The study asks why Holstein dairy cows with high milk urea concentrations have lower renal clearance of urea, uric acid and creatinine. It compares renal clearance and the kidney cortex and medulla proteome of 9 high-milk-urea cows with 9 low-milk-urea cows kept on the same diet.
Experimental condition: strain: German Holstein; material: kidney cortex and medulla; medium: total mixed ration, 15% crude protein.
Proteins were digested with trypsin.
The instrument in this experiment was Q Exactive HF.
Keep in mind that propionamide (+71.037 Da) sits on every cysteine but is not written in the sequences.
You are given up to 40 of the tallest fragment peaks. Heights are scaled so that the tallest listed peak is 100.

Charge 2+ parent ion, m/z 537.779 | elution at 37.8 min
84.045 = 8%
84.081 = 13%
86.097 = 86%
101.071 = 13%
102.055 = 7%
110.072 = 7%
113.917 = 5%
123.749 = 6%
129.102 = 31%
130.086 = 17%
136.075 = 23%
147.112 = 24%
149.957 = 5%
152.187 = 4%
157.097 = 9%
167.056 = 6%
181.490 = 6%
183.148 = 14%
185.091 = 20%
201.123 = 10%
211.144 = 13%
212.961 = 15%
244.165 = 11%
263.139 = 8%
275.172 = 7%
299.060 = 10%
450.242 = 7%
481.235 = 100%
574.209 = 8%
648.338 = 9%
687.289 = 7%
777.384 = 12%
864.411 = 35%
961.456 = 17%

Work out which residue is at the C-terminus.
That is lysine (K).

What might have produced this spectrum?
1) IPSEMELQK: secure, 99%

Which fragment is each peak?
84.045 is immonium E-H2O, 84.081 is immonium K-NH3, 86.097 is immonium L/I, 101.071 is immonium Q, 102.055 is immonium E, 129.102 is y1-H2O, 130.086 is y1-NH3, 147.112 is y1, 157.097 is internal PS-CO, 183.148 is a2, 185.091 is internal PS, 211.144 is b2, 275.172 is y2, 481.235 is y8++, 648.338 is y5, 687.289 is b6, 777.384 is y6, 864.411 is y7, 961.456 is y8

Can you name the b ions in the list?
b2 and b6.